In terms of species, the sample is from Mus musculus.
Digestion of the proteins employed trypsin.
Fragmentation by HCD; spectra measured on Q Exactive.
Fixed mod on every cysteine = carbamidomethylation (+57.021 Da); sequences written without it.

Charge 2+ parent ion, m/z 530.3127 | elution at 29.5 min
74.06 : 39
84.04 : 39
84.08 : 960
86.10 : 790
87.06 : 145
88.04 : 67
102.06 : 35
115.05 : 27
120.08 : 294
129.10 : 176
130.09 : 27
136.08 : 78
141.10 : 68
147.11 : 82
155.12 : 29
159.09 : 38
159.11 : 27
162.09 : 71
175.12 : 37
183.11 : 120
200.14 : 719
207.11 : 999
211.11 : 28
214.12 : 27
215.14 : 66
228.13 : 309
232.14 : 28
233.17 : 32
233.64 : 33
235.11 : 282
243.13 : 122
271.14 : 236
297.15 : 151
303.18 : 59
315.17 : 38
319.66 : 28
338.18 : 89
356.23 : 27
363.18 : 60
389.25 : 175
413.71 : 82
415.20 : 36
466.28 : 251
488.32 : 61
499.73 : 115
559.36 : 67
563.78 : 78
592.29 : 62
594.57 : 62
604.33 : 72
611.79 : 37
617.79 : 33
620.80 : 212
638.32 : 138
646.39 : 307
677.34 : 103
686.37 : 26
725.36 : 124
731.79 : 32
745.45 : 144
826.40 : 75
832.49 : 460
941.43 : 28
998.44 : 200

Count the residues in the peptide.
Length: 9 residues.

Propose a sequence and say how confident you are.
1. NLSVSAVK[GG]K (99%)

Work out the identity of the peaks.
84.08 is immonium K-17; 86.10 is immonium L/I; 200.14 is a2; 832.49 is y7; 228.13 is b2; 646.39 is y5; 129.10 is y1-18; 389.25 is y2; 297.15 is b3-18; 87.06 is a1; 745.45 is y6; 147.11 is y1; 559.36 is y4; 488.32 is y3; 315.17 is b3; 211.11 is b2-17; 130.09 is y1-17

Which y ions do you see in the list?
y1, y2, y3, y4, y5, y6 and y7.